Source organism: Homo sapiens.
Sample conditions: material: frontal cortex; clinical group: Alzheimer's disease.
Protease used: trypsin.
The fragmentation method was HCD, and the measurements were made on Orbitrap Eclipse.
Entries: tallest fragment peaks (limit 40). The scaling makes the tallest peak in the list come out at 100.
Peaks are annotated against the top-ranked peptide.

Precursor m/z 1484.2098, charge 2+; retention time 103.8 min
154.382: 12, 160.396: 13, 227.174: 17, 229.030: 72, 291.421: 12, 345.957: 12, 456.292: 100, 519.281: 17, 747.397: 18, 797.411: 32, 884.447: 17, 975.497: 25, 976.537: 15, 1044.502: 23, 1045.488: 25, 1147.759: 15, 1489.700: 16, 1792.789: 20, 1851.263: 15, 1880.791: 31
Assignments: 227.174 = b2 | 456.292 = y4 | 519.281 = LYLE internal | 747.397 = b6 | 797.411 = y7 | 884.447 = y8 | 975.497 = b8 | 1045.488 = y20-H2O++ | 1489.700 = y14 | 1792.789 = y17
Likeliest peptide: ILYLEDLDLSSSESGTTVC[+57.0215]SPEDPALR, probability 90%
Chemical formula: C126H203N31O49S | Theoretical neutral mass: 2966.4067 Da | Explained intensity: 56% | Species: Homo sapiens | Precursor neutral mass: 2966.405 Da